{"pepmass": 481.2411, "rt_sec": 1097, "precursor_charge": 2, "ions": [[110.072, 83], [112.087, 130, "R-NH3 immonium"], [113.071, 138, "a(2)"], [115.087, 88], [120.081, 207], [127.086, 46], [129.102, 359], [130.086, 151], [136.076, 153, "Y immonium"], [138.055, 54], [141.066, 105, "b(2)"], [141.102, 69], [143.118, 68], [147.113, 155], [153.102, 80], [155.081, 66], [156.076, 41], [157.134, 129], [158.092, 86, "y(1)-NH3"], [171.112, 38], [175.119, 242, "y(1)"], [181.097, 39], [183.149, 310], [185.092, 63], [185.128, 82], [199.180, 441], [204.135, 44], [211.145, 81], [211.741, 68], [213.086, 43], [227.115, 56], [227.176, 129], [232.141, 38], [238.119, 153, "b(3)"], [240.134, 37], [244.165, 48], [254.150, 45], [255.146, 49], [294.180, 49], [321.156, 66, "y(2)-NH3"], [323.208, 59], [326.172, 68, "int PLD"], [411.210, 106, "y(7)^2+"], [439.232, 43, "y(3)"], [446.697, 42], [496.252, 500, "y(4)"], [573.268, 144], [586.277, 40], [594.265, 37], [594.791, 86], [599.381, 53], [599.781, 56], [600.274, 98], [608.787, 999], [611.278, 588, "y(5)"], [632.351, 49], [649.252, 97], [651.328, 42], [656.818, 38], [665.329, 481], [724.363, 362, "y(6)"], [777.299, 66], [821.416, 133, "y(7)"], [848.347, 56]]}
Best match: [+26.0157]-GGPLDGTYR (prob. 85%)
Intensity explained: 34%
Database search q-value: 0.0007
Protein match: Carbonic anhydrase 2 (CA2, P00918)
Protein positions: 81-89
Observed mass: 960.468 Da

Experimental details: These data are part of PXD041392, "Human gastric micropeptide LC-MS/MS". The sample was obtained from Homo sapiens. Sample conditions: extract: 3-10 kDa ultrafiltration fraction. Digestion enzyme: trypsin. Instrument = Orbitrap Fusion Lumos; fragmentation = HCD.